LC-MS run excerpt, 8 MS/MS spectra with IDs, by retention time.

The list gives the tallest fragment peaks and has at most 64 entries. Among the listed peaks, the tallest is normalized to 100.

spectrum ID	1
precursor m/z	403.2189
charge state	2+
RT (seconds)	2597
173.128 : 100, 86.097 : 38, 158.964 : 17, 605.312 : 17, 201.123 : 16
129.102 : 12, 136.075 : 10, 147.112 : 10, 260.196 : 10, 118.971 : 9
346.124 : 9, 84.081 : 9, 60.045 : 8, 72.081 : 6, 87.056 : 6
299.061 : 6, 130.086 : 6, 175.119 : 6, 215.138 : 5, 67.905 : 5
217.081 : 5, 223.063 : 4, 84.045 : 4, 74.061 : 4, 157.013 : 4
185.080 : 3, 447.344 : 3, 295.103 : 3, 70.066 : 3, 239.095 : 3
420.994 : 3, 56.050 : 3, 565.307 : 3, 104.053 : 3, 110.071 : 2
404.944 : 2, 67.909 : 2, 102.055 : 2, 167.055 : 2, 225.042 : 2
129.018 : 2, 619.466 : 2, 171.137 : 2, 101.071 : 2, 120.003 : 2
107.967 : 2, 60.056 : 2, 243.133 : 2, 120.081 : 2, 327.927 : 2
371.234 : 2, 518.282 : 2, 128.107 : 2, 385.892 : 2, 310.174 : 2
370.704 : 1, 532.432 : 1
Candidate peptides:
1) SLSEEIK | 0.90
Calculated mass: 804.4229 Da; Residues whose order the peaks leave open: S1-L2
Annotated peaks: 147.112 = y(1), 260.196 = y(2), 518.282 = y(4), 605.312 = y(5), 201.123 = b(2), 129.102 = y(1)-H2O, 130.086 = y(1)-NH3, 60.045 = a(1), 173.128 = a(2), 215.138 = int. EI-CO, 217.081 = int. SE, 243.133 = int. EI, 346.124 = int. SEE, 84.045 = immonium E-H2O, 84.081 = immonium K-NH3, 86.097 = immonium L/I, 102.055 = immonium E

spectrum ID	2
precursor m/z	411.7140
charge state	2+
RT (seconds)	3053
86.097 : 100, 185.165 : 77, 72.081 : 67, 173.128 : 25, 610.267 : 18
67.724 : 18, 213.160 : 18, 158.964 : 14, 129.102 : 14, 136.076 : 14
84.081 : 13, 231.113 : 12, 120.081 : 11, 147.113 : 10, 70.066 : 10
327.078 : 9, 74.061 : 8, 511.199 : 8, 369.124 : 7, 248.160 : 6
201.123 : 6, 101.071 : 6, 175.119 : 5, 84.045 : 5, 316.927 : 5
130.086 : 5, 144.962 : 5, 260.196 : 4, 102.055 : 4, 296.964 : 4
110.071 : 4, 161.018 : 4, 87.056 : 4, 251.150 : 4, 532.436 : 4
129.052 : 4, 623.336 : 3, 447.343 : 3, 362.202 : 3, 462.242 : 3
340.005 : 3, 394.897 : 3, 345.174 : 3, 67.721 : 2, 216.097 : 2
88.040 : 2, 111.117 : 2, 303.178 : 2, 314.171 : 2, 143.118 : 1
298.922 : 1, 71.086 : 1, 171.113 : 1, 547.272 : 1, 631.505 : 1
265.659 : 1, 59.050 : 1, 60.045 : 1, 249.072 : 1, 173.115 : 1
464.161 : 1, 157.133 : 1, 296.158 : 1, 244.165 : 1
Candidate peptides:
1) VIVC[+45.9877]NTK | 0.90
Annotated peaks: 147.113 = y(1), 248.160 = y(2), 362.202 = y(3), 511.199 = y(4), 610.267 = y(5), 213.160 = b(2), 129.102 = y(1)-H2O, 130.086 = y(1)-NH3, 345.174 = y(3)-NH3, 185.165 = a(2), 216.097 = int. NT, 249.072 = int. VC[+45.9877], 464.161 = int. VC[+45.9877]NT, 72.081 = immonium V, 74.061 = immonium T, 84.081 = immonium K-NH3, 86.097 = immonium L/I, 87.056 = immonium N

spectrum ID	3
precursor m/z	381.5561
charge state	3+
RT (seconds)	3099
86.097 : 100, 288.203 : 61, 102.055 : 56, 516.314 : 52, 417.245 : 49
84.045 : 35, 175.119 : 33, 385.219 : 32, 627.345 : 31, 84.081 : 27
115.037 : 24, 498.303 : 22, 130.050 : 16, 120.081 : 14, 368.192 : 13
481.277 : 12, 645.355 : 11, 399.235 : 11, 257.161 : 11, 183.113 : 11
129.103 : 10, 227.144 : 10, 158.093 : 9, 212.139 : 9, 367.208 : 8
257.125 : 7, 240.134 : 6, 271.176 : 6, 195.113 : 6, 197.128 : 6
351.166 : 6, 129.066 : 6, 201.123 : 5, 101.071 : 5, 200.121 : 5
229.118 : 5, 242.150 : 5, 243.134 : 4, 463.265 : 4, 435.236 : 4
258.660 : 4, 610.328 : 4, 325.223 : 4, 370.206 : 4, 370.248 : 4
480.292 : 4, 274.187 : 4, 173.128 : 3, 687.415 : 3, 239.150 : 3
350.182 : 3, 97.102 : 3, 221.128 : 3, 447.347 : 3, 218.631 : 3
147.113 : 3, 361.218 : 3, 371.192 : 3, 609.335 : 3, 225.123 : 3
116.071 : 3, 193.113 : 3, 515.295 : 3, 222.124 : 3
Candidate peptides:
1) KQQLEVELR | 0.99
Calculated mass: 1141.6455 Da; Residues whose order the peaks leave open: K1-Q2
Annotated peaks: 175.119 = y(1), 288.203 = y(2), 417.245 = y(3), 516.314 = y(4), 258.660 = y(4)^2, 645.355 = y(5), 257.161 = b(2), 385.219 = b(3), 193.113 = b(3)^2, 498.303 = b(4), 627.345 = b(5), 158.093 = y(1)-NH3, 271.176 = y(2)-NH3, 399.235 = y(3)-H2O, 200.121 = y(3)-H2O^2, 435.236 = y(7)-NH3^2, 239.150 = b(2)-H2O, 240.134 = b(2)-NH3, 120.081 = b(2)-H2O^2, 367.208 = b(3)-H2O, 368.192 = b(3)-NH3, 480.292 = b(4)-H2O, 481.277 = b(4)-NH3, 609.335 = b(5)-H2O, 201.123 = int. EV-CO, 225.123 = int. LE-H2O, 229.118 = int. EV, 242.150 = int. QL, 243.134 = int. LE, 257.125 = int. QQ, 370.206 = int. QQL, 371.192 = int. QLE, 84.045 = immonium E-H2O, 84.081 = immonium K-NH3, 86.097 = immonium L/I, 101.071 = immonium Q, 102.055 = immonium E

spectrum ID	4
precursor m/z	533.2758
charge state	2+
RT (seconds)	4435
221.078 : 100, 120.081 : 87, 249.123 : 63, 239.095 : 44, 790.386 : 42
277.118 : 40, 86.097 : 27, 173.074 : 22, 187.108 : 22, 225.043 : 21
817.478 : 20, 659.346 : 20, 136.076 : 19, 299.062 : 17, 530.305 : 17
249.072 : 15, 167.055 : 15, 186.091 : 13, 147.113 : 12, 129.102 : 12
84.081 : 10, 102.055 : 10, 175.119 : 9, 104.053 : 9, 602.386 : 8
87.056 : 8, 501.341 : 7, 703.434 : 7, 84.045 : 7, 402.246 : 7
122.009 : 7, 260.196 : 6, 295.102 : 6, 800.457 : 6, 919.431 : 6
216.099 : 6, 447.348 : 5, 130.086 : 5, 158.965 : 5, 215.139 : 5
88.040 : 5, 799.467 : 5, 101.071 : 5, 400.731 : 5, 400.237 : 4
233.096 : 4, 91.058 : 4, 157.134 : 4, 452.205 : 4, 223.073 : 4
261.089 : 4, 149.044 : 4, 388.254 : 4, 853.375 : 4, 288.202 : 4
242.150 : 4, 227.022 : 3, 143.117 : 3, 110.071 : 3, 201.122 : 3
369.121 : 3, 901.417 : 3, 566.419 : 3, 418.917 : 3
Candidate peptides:
1) C[+45.9877]VNTTLQIK | 0.90
Annotated peaks: 147.113 = y(1), 260.196 = y(2), 388.254 = y(3), 501.341 = y(4), 602.386 = y(5), 703.434 = y(6), 817.478 = y(7), 249.072 = b(2), 919.431 = b(8), 129.102 = y(1)-H2O, 130.086 = y(1)-NH3, 799.467 = y(7)-H2O, 800.457 = y(7)-NH3, 400.237 = y(7)-H2O^2, 400.731 = y(7)-NH3^2, 901.417 = b(8)-H2O, 122.009 = a(1), 221.078 = a(2), 84.045 = immonium Q-NH3, 84.081 = immonium K-NH3, 86.097 = immonium L/I, 87.056 = immonium N, 101.071 = immonium Q
Probably co-isolated: FEMEQNLR (2+), giving 175.119 = y(1), 277.118 = b(2), 288.202 = y(2), 402.246 = y(3), 530.305 = y(4), 659.346 = y(5), 790.386 = y(6)

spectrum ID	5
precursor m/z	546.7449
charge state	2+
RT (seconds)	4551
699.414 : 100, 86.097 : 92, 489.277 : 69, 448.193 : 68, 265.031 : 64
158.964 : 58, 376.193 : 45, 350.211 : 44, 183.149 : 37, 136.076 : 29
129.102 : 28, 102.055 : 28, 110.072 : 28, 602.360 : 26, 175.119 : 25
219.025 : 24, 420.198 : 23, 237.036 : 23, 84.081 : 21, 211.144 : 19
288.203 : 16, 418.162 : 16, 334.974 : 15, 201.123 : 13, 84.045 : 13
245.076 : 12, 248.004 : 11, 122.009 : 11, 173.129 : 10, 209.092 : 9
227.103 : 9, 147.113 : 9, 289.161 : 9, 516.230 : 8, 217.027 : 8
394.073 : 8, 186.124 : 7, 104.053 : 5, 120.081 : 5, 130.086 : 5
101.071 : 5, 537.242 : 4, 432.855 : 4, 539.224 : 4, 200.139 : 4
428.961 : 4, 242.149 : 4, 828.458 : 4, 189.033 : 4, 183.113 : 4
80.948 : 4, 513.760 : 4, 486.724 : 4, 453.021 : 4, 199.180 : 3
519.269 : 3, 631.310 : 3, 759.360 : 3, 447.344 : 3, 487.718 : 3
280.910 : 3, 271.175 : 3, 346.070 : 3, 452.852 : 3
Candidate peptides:
1) C[+45.9877]DEPILSNR | 0.90
Annotated peaks: 175.119 = y(1), 289.161 = y(2), 376.193 = y(3), 489.277 = y(4), 602.360 = y(5), 699.414 = y(6), 350.211 = y(6)^2, 828.458 = y(7), 265.031 = b(2), 394.073 = b(3), 122.009 = a(1), 237.036 = a(2), 173.129 = int. LS-CO, 183.113 = int. LS-H2O, 183.149 = int. PI-CO, 201.123 = int. LS, 209.092 = int. EP-H2O, 211.144 = int. PI, 227.103 = int. EP, 245.076 = int. DE, 84.045 = immonium E-H2O, 86.097 = immonium L/I, 102.055 = immonium E

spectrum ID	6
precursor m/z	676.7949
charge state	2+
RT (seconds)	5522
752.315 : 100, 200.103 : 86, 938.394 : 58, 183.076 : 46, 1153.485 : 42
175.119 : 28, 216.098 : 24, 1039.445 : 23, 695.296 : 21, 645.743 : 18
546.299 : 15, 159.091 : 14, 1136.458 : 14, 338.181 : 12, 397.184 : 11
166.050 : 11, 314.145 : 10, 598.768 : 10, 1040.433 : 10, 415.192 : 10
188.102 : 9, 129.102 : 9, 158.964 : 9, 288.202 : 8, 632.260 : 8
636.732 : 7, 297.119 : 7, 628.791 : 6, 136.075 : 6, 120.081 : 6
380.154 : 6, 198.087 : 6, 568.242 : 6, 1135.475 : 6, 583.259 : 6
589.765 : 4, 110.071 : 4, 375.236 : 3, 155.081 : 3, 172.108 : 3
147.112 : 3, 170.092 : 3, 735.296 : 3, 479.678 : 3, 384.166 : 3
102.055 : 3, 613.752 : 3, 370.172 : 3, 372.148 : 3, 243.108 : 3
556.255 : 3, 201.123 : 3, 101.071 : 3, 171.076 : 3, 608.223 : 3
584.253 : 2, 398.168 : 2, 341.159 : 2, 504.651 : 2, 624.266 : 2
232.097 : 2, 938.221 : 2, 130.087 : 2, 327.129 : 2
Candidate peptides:
1) AQNTWGC[+45.9877]GNSLR | 0.90
Annotated peaks: 175.119 = y(1), 288.202 = y(2), 375.236 = y(3), 546.299 = y(5), 695.296 = y(6), 752.315 = y(7), 938.394 = y(8), 1039.445 = y(9), 1153.485 = y(10), 200.103 = b(2), 314.145 = b(3), 415.192 = b(4), 735.296 = y(7)-NH3, 1135.475 = y(10)-H2O, 1136.458 = y(10)-NH3, 568.242 = y(10)-H2O^2, 183.076 = b(2)-NH3, 297.119 = b(3)-NH3, 397.184 = b(4)-H2O, 398.168 = b(4)-NH3, 583.259 = b(5)-H2O, 172.108 = a(2), 188.102 = int. NT-CO, 198.087 = int. NT-H2O, 201.123 = int. SL, 216.098 = int. NT, 243.108 = int. QN, 101.071 = immonium Q, 159.091 = immonium W

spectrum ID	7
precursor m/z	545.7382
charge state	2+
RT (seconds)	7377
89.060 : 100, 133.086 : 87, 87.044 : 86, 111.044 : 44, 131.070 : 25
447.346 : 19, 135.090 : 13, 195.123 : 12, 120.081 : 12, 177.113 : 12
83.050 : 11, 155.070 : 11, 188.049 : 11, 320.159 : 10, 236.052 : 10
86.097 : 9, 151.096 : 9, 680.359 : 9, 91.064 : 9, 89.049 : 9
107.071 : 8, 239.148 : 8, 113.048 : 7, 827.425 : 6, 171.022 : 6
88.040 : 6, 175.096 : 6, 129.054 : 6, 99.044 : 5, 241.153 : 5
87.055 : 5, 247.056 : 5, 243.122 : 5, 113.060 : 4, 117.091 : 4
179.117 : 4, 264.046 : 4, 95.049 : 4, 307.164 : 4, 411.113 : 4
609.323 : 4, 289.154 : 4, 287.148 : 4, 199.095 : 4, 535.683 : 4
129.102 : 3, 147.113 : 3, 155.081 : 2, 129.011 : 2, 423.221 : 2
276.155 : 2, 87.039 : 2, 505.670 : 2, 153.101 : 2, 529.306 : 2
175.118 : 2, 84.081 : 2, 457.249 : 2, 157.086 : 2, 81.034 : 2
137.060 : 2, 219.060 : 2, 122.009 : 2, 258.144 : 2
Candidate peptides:
1) NC[+45.9877]FASVFEK | 0.90
Annotated peaks: 147.113 = y(1), 276.155 = y(2), 423.221 = y(3), 609.323 = y(5), 680.359 = y(6), 827.425 = y(7), 264.046 = b(2), 411.113 = b(3), 129.102 = y(1)-H2O, 258.144 = y(2)-H2O, 87.055 = a(1), 236.052 = a(2), 84.081 = immonium K-NH3, 120.081 = immonium F

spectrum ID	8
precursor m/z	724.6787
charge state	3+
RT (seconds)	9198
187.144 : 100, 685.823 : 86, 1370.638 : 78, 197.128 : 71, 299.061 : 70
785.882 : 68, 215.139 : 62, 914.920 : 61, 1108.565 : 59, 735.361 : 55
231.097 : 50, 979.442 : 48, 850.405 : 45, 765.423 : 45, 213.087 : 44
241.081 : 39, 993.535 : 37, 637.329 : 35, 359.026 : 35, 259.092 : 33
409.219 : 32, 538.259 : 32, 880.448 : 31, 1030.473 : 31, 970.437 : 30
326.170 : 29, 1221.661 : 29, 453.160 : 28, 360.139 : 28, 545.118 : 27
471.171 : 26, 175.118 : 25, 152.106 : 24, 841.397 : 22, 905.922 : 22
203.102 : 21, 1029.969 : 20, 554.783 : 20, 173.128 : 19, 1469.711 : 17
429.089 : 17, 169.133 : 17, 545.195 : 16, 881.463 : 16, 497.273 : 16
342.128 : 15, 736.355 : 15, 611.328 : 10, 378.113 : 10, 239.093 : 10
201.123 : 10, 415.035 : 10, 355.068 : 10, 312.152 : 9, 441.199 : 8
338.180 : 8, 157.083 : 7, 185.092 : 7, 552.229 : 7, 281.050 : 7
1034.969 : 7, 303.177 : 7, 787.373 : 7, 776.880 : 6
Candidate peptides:
1) LTEEETVC[+45.9877]LDLDKVEAYR | 0.90
Annotated peaks: 175.118 = y(1), 338.180 = y(2), 409.219 = y(3), 538.259 = y(4), 637.329 = y(5), 765.423 = y(6), 880.448 = y(7), 993.535 = y(8), 497.273 = y(8)^2, 1108.565 = y(9), 554.783 = y(9)^2, 1221.661 = y(10), 611.328 = y(10)^2, 1370.638 = y(11), 685.823 = y(11)^2, 1469.711 = y(12), 735.361 = y(12)^2, 785.882 = y(13)^2, 850.405 = y(14)^2, 914.920 = y(15)^2, 979.442 = y(16)^2, 1029.969 = y(17)^2, 215.139 = b(2), 776.880 = y(13)-H2O^2, 841.397 = y(14)-H2O^2, 905.922 = y(15)-H2O^2, 970.437 = y(16)-H2O^2, 197.128 = b(2)-H2O, 326.170 = b(3)-H2O, 187.144 = a(2), 173.128 = int. TV-CO, 201.123 = int. TV, 203.102 = int. TE-CO, 213.087 = int. TE-H2O, 231.097 = int. TE, 241.081 = int. EE-H2O, 259.092 = int. EE, 342.128 = int. TEE-H2O, 360.139 = int. TEE, 378.113 = int. C[+45.9877]LD, 1030.473 = y(17)^2 M+1

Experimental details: Proteolysis was carried out with trypsin. Acquisition: HCD on Q Exactive.